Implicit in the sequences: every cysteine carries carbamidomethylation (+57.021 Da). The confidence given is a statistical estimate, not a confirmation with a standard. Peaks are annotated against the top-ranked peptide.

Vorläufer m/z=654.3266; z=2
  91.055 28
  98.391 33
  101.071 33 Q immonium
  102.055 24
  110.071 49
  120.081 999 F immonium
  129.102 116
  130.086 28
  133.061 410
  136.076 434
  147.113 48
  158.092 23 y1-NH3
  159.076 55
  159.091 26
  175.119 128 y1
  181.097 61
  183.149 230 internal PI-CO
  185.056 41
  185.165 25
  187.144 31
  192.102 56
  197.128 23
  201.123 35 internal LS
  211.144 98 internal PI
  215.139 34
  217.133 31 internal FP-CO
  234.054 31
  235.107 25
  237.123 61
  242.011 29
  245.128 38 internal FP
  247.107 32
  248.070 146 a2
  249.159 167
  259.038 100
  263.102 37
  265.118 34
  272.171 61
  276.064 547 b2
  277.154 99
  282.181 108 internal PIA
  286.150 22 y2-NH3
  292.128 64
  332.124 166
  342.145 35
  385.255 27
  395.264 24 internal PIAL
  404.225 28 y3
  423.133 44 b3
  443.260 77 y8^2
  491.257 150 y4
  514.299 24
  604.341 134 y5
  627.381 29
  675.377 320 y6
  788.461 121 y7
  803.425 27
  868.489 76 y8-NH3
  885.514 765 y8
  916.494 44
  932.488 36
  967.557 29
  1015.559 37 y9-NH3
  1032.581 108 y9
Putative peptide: DCFPIALSTQR
Estimated confidence: very high, 99%
Chemical formula: C56H90N16O18S; Explained intensity: 62%; Cleavages seen: 8 of 10; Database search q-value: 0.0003; Precursor neutral mass: 1306.639 Da; Order taken from the database: D1-C2, T9-Q10
Likely also present: YQVGTMIEIPR/2 at m/z 653.85, with y2 272.171, b2 292.128, y3 385.255, y4 514.299, y5 627.381, y8 916.494

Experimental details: Peptides were generated by digestion with trypsin. The peptide ions were fragmented by HCD; the mass spectrometer was Q Exactive.